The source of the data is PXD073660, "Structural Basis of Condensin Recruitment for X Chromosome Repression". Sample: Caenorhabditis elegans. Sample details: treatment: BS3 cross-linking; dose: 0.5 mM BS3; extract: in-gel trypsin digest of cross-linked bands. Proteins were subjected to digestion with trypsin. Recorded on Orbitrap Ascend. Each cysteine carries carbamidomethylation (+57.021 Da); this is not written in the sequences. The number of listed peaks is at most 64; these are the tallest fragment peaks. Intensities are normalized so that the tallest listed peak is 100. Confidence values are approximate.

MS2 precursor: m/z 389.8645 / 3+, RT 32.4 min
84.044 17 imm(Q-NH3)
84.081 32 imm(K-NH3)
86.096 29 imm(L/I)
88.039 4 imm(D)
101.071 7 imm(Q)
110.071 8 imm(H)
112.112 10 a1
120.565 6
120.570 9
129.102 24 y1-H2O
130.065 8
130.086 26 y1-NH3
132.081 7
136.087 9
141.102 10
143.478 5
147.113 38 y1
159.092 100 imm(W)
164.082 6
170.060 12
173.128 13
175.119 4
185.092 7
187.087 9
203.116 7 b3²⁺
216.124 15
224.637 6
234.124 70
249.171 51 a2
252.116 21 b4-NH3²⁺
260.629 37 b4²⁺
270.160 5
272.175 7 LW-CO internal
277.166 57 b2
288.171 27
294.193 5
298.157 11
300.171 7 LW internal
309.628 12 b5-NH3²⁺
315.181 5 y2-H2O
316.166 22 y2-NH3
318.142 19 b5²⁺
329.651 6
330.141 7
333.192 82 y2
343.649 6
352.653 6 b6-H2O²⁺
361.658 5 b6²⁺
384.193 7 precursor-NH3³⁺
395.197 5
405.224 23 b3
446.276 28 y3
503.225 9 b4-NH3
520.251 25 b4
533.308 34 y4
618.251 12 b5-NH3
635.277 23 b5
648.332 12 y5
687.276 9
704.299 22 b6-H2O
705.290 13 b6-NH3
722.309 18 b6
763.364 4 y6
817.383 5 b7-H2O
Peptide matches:
1. (+26.02)-IHQDDSLWK, 85%
Modifications: an acetaldehyde adduct on the N-terminus
Calculated mass: 1166.5720 Da
Mass error: -0.3 ppm
Explained intensity: 76%
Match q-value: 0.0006
Order taken from the database: I1-H2